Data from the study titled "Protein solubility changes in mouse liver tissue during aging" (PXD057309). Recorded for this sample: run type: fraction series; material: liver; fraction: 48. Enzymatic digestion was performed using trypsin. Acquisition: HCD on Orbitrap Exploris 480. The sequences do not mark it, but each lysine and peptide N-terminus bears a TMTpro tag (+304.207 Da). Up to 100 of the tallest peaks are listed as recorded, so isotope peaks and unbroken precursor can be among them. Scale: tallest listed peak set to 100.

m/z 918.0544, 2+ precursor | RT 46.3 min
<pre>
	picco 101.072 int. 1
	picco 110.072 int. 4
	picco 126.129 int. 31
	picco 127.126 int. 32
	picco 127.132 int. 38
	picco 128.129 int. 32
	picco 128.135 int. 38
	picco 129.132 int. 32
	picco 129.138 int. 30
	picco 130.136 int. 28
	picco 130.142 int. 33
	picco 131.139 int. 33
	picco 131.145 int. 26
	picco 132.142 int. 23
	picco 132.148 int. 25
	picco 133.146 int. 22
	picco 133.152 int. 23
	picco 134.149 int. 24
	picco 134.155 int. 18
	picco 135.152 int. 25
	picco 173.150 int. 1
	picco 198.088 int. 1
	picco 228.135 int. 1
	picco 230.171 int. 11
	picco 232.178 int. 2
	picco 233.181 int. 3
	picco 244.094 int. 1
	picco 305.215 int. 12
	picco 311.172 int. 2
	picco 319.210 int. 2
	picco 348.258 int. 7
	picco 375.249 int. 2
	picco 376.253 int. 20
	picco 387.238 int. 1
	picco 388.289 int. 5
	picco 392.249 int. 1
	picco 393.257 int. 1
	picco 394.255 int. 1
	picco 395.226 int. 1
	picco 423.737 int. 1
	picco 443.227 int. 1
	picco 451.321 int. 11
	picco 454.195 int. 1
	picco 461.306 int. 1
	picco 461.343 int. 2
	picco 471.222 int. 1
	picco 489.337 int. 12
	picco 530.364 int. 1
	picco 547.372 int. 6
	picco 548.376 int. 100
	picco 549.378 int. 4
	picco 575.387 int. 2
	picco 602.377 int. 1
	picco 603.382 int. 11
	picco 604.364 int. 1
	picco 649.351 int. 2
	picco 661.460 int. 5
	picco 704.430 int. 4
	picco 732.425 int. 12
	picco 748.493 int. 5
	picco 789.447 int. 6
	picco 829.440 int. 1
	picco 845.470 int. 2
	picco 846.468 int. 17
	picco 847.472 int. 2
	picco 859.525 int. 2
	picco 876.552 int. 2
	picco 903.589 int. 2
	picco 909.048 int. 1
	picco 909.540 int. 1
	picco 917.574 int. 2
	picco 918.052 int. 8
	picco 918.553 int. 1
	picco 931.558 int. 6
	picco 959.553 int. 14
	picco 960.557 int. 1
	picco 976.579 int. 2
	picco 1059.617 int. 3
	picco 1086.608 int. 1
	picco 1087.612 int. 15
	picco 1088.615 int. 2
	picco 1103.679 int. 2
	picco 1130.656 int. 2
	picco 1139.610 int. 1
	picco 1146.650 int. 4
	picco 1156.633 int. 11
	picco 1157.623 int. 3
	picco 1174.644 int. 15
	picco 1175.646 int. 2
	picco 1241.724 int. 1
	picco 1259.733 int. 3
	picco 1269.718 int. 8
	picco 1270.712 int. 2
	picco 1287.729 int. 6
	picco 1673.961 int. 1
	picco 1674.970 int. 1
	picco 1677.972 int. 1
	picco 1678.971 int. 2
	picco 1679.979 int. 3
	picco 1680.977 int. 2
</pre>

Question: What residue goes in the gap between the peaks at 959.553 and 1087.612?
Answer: Delta = 128.059; match: glutamine (Q) (residue mass 128.059).

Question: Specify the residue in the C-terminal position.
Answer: K, that is, lysine.

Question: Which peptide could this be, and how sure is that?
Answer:
1. ALNEGGLQSIPK | 0.99

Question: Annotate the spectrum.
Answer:
- immonium Q, 101.072
- reporter ion, 126.129
- reporter ion, 127.126
- reporter ion, 127.132
- reporter ion, 128.129
- reporter ion, 128.135
- reporter ion, 129.132
- reporter ion, 129.138
- reporter ion, 130.136
- reporter ion, 130.142
- reporter ion, 131.139
- reporter ion, 131.145
- reporter ion, 132.142
- reporter ion, 132.148
- reporter ion, 133.146
- reporter ion, 133.152
- reporter ion, 134.149
- reporter ion, 134.155
- reporter ion, 135.152
- internal-LN, 228.135
- internal-NE, 244.094
- intact tag, 305.215
- a1, 348.258
- b1, 376.253
- y1, 451.321
- a2, 461.343
- b2, 489.337
- y2-H2O, 530.364
- y2, 548.376
- y2 isotope, 549.378
- a3, 575.387
- b3, 603.382
- y3, 661.460
- a4, 704.430
- b4, 732.425
- y4, 748.493
- b5, 789.447
- b6-NH3, 829.440
- b6, 846.468
- b6 isotope, 847.472
- y5-NH3, 859.525
- y5, 876.552
- prec-H2O^2, 909.048
- prec^2, 918.052
- prec^2 isotope, 918.553
- a7, 931.558
- b7, 959.553
- b7 isotope, 960.557
- a8, 1059.617
- b8, 1087.612
- b8 isotope, 1088.615
- y8, 1103.679
- a9, 1146.650
- b9-H2O, 1156.633
- b9, 1174.644
- b9 isotope, 1175.646
- a10, 1259.733
- b10-H2O, 1269.718
- b10-H2O isotope, 1270.712
- b10, 1287.729

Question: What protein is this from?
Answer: Electron transfer flavoprotein-ubiquinone oxidoreductase, mitochondrial (Etfdh, Q921G7), residues 364 to 375.

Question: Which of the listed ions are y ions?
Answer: y1, y2, y3, y4, y5 and y8.

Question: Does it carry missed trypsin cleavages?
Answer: None were missed.

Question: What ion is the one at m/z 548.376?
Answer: m/z 548.376 is identified as y2, representing the last 2 residues (PK), charge 1+.